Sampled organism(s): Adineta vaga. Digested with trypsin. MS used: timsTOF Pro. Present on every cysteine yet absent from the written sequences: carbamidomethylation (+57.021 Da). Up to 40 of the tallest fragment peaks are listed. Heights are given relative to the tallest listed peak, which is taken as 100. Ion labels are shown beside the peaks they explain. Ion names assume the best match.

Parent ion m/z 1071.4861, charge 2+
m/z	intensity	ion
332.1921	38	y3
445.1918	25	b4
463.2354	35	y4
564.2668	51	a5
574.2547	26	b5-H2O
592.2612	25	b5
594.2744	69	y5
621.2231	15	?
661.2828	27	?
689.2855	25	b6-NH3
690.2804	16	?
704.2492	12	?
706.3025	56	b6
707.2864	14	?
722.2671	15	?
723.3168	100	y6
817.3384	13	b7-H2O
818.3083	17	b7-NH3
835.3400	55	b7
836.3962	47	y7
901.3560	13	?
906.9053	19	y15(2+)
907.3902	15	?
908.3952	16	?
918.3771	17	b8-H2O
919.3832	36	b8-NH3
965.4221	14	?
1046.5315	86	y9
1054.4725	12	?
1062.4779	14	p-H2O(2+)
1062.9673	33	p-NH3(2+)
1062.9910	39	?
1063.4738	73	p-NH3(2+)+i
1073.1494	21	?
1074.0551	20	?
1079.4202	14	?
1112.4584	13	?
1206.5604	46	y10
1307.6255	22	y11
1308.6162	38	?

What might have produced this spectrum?
TIDDFNETCPLLEMMANK (0.99)